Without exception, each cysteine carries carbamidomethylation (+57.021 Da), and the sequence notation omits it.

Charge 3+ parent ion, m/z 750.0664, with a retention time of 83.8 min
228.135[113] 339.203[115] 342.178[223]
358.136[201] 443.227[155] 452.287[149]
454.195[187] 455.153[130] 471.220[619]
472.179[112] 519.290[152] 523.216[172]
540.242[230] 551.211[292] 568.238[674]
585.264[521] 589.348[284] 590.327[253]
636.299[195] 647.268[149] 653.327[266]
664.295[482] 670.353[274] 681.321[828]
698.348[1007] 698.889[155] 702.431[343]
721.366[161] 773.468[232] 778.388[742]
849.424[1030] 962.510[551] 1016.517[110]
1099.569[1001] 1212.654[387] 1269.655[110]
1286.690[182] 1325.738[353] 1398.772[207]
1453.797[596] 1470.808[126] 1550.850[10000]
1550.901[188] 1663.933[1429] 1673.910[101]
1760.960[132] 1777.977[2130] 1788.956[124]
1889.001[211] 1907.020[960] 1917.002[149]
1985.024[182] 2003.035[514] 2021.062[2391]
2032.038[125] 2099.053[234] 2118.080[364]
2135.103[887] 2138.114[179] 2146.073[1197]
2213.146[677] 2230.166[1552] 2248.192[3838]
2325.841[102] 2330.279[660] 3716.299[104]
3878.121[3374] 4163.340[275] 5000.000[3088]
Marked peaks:
* 228.135 = b2
* 339.203 = internal LPGA
* 342.178 = b3
* 358.136 = internal NNE
* 443.227 = a4
* 452.287 = internal PGALI
* 454.195 = b4-NH3
* 471.220 = b4
* 472.179 = internal NNEN
* 519.290 = y5
* 568.238 = b5-NH3
* 585.264 = b5
* 589.348 = internal PGALIH
* 590.327 = y6
* 670.353 = a6
* 681.321 = b6-NH3
* 698.348 = b6
* 698.889 = y14²⁺
* 721.366 = y7
* 778.388 = y8
* 849.424 = y9
* 962.510 = y10
* 1099.569 = y11
* 1212.654 = y12
* 1269.655 = b12-NH3
* 1286.690 = b12
* 1325.738 = y13
* 1453.797 = y15
* 1470.808 = b14
* 1550.850 = y16
* 1663.933 = y17
* 1760.960 = y18-NH3
* 1777.977 = y18
* 1889.001 = y19-H2O
* 1907.020 = y19
* 2003.035 = y20-H2O
* 2021.062 = y20
* 2118.080 = y21-NH3
* 2135.103 = y21
* 2248.192 = p
Shortlist:
#1 LNNENLPGALIHLAGMAATATR	high, 99%
Mods: none | Intensity explained: 69% | Backbone bonds with an ion: 17 of 21 | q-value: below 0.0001

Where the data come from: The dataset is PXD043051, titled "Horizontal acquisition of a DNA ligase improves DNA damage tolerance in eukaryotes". Taxon: Adineta vaga. Proteins were proteolysed with trypsin. MS/MS acquired on timsTOF Pro.